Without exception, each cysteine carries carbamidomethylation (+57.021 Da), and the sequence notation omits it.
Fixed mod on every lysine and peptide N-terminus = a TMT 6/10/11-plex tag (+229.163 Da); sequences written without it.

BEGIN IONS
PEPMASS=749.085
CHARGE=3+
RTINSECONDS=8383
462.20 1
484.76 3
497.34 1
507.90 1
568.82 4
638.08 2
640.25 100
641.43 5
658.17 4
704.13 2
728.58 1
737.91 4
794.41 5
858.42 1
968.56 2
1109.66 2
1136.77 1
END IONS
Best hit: GPLSQQQPAPIGALPVAGSQ[+0.9840]V
Confidence in the match: 0.80
Identified fragments: 462.20 -> y5, 484.76 -> b7 2+, 497.34 -> b3, 568.82 -> b9 2+, 640.25 -> y7-H2O, 641.43 -> y7-H2O 13C, 737.91 -> b13 2+, 794.41 -> b14 2+, 968.56 -> b7, 1109.66 -> y12

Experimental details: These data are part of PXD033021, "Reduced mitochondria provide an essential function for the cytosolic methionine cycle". Sampled organism(s): Paratrimastix pyriformis. Experimental condition: material: cells; tmt channels: differential centrifugation subcellular fractions (LOPIT). Peptides were generated by digestion with trypsin. The spectra come from Orbitrap Fusion, and fragmentation was by CID. Fragments were measured at unit resolution, so match them within 0.5 m/z.